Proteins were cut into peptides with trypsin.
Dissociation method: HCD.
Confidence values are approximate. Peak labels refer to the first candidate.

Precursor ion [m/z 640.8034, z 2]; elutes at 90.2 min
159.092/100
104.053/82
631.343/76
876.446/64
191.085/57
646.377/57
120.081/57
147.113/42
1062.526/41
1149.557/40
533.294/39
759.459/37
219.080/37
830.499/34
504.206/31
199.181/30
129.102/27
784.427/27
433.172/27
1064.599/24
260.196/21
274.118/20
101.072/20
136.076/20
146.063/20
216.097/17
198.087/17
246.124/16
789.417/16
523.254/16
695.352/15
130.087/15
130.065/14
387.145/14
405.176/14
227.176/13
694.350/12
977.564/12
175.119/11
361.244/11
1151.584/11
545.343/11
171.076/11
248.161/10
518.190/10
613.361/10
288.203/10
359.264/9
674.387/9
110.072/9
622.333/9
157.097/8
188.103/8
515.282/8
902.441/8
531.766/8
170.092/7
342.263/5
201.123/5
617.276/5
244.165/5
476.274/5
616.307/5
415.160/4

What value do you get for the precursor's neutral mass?
Using (m/z − 1.00728) × 2, the mass is 1279.592 Da.

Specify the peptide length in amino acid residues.
It has 10 residues.

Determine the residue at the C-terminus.
K (lysine).

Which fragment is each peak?
y1 = 147.113, y2 = 260.196, y3 = 359.264, y4 = 545.343, y5 = 674.387, y6 = 789.417, y7 = 876.446, y8 = 1062.526, y8++ = 531.766, y9 = 1149.557, b2 = 219.080, y1-H2O = 129.102, y1-NH3 = 130.087, y8-NH3++ = 523.254, b3-H2O = 387.145, a2 = 191.085, internal SW-CO = 246.124, internal SW = 274.118, internal WSDE = 518.190, imm M = 104.053, imm W = 159.092

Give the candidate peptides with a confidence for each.
MSWSDEWVLK
ID confidence: confident, 99%